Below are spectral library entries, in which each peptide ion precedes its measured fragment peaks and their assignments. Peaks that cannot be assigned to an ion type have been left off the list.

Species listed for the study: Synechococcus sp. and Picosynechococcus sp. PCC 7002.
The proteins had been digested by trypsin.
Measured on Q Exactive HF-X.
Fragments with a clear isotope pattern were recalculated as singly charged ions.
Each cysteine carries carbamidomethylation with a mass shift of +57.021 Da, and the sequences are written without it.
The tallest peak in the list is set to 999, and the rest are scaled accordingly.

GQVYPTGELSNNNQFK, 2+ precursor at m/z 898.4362
285.1549 / 840 "b3"
294.1811 / 54 "y2"
385.1696 / 68 "int PTGE"
536.2779 / 53 "y4"
650.3242 / 43 "y5"
674.8257 / 90 "y12++"
756.3470 / 45 "y13++"
764.3740 / 72 "y6"
851.3967 / 182 "y7"
964.4751 / 67 "y8"
1133.5029 / 48 "y10-NH3"
1150.5394 / 138 "y10"
1251.5780 / 109 "y11"
1330.6173 / 129 "y12-H2O"
1348.6451 / 999 "y12"
1511.7236 / 81 "y13"
Confidence in the match: secure